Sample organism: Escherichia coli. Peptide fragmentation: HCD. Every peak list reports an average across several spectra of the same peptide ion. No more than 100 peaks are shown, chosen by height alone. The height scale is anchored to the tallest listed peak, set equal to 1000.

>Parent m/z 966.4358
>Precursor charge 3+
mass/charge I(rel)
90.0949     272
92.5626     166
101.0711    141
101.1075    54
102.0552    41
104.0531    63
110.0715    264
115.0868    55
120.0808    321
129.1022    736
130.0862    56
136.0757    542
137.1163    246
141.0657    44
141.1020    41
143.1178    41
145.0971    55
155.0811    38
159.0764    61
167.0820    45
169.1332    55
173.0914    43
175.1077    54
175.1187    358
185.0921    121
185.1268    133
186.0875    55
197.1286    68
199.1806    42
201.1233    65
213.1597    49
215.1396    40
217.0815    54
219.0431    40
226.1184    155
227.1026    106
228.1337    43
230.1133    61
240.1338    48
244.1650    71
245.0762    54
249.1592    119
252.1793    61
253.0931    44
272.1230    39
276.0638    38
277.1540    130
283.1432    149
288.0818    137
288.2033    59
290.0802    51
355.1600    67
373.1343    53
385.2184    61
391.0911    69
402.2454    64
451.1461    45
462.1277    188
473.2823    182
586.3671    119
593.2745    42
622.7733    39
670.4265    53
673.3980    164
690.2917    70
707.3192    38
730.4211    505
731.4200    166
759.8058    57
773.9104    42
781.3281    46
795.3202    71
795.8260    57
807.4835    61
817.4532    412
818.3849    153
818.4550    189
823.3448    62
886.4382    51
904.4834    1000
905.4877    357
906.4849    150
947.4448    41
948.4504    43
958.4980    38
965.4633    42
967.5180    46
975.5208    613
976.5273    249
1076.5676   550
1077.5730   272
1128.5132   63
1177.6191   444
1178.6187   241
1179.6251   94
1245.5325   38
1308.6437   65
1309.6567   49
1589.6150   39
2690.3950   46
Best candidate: KDESTEKFYN[Deamidated]GDCAMTTASSGSLANIR
ID confidence: very high
Mods: deamidation on N10
Elemental formula: C119H189N33O47S2
Calculated monoisotopic mass: 2896.2855 Da
Organism: Escherichia coli
What each peak is: a1 101.1075; imm E 102.0552; imm M 104.0531; imm F 120.0808; imm Y 136.0757; int. AS-H2O 141.0657; int. TA-CO 145.0971; int. TA-H2O 155.0811; int. AS 159.0764; int. TA 173.0914; y1 175.1187; int. LA 185.1268; int. AN 186.0875; int. SL 201.1233; int. ES 217.0815; int. DC 219.0431; b2-H2O 226.1184; b2-NH3 227.1026; int. NI 228.1337; int. DE 245.0762; b5-H2O++ 272.1230; int. GDC 276.0638; int. N[Deamidated]GD 288.0818; y2 288.2033; int. DCA 290.0802; b3-H2O 355.1600; y3-NH3 385.2184; int. N[Deamidated]GDC 391.0911; y3 402.2454; int. YN[Deamidated]GD 451.1461; y4 473.2823; y5 586.3671; y6 673.3980; b6 690.2917; y7 730.4211; y7 iso1 731.4200; b13++ 759.8058; b14++ 795.3202; b14++ iso1 795.8260; y8 817.4532; b7 818.3849; y8 iso1 818.4550; y9 904.4834; y9 iso1 905.4877; y9 iso2 906.4849; b8-H2O 947.4448; b8-H2O iso1 948.4504; y10-NH3 958.4980; y10 975.5208; y10 iso1 976.5273; y11 1076.5676; y11 iso1 1077.5730; b9 1128.5132; y12 1177.6191; y12 iso1 1178.6187; y12 iso2 1179.6251; y13 1308.6437; y13 iso1 1309.6567